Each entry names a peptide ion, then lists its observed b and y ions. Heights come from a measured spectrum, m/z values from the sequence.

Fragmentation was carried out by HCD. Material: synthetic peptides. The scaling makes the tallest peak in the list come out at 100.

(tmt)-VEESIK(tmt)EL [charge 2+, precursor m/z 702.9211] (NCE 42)
[329.239,70%] <b1>
[458.281,67%] <b2>
[572.853,20%] <b6++>
[587.324,63%] <b3>
[618.402,65%] <y3>
[637.374,20%] <b7++>
[674.356,100%] <b4>
[731.486,17%] <y4>
[787.440,41%] <b5>
[818.518,29%] <y5>
[947.561,16%] <y6>
[1076.604,26%] <y7>

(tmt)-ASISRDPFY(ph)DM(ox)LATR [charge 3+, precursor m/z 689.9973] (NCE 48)
[175.119,100%] <y1>
[276.167,20%] <y2>
[301.207,34%] <b1>
[347.204,28%] <y3>
[372.732,26%] <b5++>
[388.239,64%] <b2>
[430.245,88%] <b6++>
[460.288,23%] <y4>
[478.772,5%] <b7++>
[501.323,47%] <b3>
[552.306,32%] <b8++>
[588.355,29%] <b4>
[673.821,15%] <b9++>
[731.334,50%] <b10++>
[744.457,5%] <b5>
[859.484,8%] <b6>

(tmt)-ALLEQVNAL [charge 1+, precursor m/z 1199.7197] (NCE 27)
[301.207,13%] <b1>
[317.182,1%] <y3>
[414.291,30%] <b2>
[527.375,44%] <b3>
[544.309,2%] <y5>
[656.418,63%] <b4>
[784.477,90%] <b5>
[786.436,2%] <y7>
[883.545,100%] <b6>
[899.520,3%] <y8>
[997.588,50%] <b7>
[1068.625,65%] <b8>

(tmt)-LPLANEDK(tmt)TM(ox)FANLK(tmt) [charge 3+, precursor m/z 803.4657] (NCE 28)
[343.254,100%] <b1>
[376.276,13%] <y1>
[489.360,7%] <y2>
[553.391,5%] <b3>
[603.403,8%] <y3>
[624.428,3%] <b4>
[670.403,6%] <b8++>
[674.440,7%] <y4>
[713.928,35%] <y8++>
[720.927,7%] <b9++>
[771.442,7%] <y9++>
[794.444,6%] <b10++>
[821.508,7%] <y5>
[835.963,4%] <y10++>
[867.514,3%] <b6>
[892.984,3%] <y11++>
[903.497,3%] <b12++>
[968.544,2%] <y6>
[982.541,15%] <b7>
[985.045,3%] <y13++>
[1017.061,3%] <b14++>
[1033.571,42%] <y14++>

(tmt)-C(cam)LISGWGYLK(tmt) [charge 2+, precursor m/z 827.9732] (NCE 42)
[376.276,45%] <y1>
[390.201,100%] <b1>
[489.360,20%] <y2>
[503.285,56%] <b2>
[616.369,24%] <b3>
[652.423,7%] <y3>
[703.401,13%] <b4>
[709.445,16%] <y4>
[760.422,13%] <b5>
[895.524,4%] <y5>
[946.502,4%] <b6>
[952.545,7%] <y6>
[1003.523,8%] <b7>
[1039.577,9%] <y7>
[1152.661,2%] <y8>
[1166.587,3%] <b8>
[1265.745,1%] <y9>
[1279.671,1%] <b9>

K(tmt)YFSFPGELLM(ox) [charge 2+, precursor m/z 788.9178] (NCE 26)
[166.053,18%] <y1>
[279.137,29%] <y2>
[392.221,9%] <y3>
[521.328,4%] <b2>
[528.789,3%] <b7++>
[593.311,23%] <b8++>
[649.853,33%] <b9++>
[668.397,8%] <b3>
[675.338,60%] <y6>
[706.395,11%] <b10++>
[755.429,14%] <b4>
[822.407,5%] <y7>
[902.497,100%] <b5>
[999.550,1%] <b6>
[1056.572,5%] <b7>
[1185.614,29%] <b8>
[1298.698,37%] <b9>
[1411.782,15%] <b10>